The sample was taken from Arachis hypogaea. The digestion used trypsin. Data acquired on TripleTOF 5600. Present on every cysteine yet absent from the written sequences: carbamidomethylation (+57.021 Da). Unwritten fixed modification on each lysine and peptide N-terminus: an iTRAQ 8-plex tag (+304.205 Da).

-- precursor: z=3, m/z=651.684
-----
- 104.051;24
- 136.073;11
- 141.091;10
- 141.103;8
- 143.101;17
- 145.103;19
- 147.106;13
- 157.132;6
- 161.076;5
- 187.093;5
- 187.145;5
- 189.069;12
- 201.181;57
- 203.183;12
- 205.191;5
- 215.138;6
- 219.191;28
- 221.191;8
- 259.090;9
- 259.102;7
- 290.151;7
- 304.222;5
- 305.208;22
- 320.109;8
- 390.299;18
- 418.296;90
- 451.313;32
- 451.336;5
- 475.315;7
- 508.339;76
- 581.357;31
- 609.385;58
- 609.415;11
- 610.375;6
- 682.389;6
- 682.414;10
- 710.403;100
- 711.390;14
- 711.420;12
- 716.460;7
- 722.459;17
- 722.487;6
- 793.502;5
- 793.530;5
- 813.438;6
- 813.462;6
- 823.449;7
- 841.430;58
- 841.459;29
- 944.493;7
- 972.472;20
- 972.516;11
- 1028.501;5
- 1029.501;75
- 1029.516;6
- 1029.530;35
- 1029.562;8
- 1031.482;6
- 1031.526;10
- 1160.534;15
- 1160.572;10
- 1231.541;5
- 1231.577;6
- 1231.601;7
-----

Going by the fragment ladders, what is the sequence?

The precursor at m/z 651.684 with charge 3+ has a neutral mass of 1952.030 Da.

y-ion ladder, read starting at the C-terminus, from H2O plus a proton (19.018):
y1 451.313: +432.295 = K(+304.21)
y2 508.339: +57.026 = G
y3 609.385: +101.046 = T
y4 722.459: +113.074 = L/I
y5 793.502: +71.043 = A
From the last y ion to the intact peptide (MH+): 1159.54 = a stretch that the mass alone does not identify

b series from the N-terminal end, starting value H+ (1.007):
b1 418.296: +417.289 = L/I with the terminal +304.21
b2 581.357: +163.061 = Y
b3 710.403: +129.046 = E
b4 841.430: +131.027 = M
b5 972.472: +131.042 = M
b6 1029.501: +57.029 = G
b7 1160.534: +131.033 = M
b8 1231.577: +71.043 = A

Peptide: IYEMMGMALTGK | calculated mass: 1952.039 Da. Note that the steps do not separate L from I.

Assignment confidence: 0.99
Peak assignments: b3 (710.403), b1 (418.296), y2 (508.339), b6 (1029.501), b4 (841.430), y3 (609.385), y1 (451.313), b2 (581.357), imm. M (104.051), b5 (972.472), a1 (390.299), y4 (722.459), b7 (1160.534), internal MG (189.069), imm. Y (136.073), a3 (682.414), internal MMG (320.109), b8 (1231.577), internal LT (215.138), internal LT-28 (187.145), y5 (793.502)